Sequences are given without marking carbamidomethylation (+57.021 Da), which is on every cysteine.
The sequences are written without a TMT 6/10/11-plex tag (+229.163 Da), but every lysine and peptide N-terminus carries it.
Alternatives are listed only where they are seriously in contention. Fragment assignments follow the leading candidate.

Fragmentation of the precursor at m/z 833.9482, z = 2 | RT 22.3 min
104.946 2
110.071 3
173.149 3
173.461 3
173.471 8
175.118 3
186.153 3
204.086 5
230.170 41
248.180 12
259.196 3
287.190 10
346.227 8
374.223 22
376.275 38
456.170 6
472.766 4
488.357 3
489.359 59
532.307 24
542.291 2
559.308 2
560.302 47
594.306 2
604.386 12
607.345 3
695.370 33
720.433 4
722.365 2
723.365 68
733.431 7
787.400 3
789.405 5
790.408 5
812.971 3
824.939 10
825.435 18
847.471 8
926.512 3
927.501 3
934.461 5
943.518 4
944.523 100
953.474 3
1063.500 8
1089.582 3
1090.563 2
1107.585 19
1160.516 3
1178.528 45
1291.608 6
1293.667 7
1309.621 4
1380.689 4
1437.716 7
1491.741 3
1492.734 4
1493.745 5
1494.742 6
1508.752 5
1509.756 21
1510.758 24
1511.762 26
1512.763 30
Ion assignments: 230.17 -> whole tag | 259.20 -> a1 | 287.19 -> b1 | 346.23 -> a2 | 374.22 -> b2 | 376.28 -> y1 | 456.17 -> internal PNED | 472.77 -> y6++ | 489.36 -> y2 | 532.31 -> a3 | 542.29 -> b3-H2O | 560.30 -> b3 | 604.39 -> y3 | 695.37 -> a4 | 723.37 -> b4 | 733.43 -> y4 | 824.94 -> parent-H2O++ | 825.44 -> parent-NH3++ | 847.47 -> y5 | 926.51 -> y6-H2O | 927.50 -> y6-NH3 | 934.46 -> b6 | 944.52 -> y6 | 1063.50 -> b7 | 1089.58 -> y7-H2O | 1090.56 -> y7-NH3 | 1107.59 -> y7 | 1160.52 -> b8-H2O | 1178.53 -> b8 | 1291.61 -> b9 | 1293.67 -> y8 | 1380.69 -> y9
Rank 1: GSWYPNEDIK
How sure: 0.90
Modified residues: only the fixed ones | Molecular formula: C71[13C]8H117N15[15N]2O22 | Calculated mass: 1665.8768 Da | Precursor error: +3.0 ppm

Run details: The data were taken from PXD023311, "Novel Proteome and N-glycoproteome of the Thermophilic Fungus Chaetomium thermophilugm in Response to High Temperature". Source organism: Thermochaetoides thermophila. The sample: strain: CGMCC 3.17990; material: mycelium; medium: CCM medium; time: 3 days growth; temperature: 30, 50 and 55 °C mixed in one TMT set; fraction: 16. The protein sample was treated with trypsin for digestion. Precursors were fragmented using HCD; instrument: Q Exactive Plus.